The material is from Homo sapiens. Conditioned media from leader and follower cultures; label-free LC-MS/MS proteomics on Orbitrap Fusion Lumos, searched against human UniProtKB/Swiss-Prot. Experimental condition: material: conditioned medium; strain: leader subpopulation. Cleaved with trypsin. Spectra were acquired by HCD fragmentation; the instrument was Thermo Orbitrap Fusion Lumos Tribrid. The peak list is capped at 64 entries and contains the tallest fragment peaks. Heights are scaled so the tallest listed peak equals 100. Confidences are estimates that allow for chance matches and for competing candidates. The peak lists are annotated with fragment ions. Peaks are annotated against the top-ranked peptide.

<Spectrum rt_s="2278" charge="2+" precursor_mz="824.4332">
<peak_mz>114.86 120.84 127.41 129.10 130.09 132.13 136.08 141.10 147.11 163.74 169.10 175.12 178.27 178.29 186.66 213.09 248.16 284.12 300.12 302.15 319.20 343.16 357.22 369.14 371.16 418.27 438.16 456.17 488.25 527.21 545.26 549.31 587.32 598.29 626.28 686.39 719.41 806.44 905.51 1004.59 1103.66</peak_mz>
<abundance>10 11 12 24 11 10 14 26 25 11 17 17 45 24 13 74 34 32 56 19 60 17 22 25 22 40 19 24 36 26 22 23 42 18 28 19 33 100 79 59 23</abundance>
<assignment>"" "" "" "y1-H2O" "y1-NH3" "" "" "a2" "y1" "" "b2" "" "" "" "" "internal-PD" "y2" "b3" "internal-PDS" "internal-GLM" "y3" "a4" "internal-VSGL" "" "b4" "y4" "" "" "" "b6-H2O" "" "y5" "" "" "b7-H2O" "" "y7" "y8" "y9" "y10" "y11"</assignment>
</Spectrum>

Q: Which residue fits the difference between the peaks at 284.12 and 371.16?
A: Subtraction gives 87.04, which matches the residue mass of serine (S) (87.03).

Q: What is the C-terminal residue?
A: The residue is lysine (K).

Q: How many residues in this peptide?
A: Length: 17 residues.

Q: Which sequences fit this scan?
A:
- APDSSSVVVSGLMVATK, high

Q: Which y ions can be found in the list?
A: y1, y2, y3, y4, y5, y7, y8, y9, y10 and y11.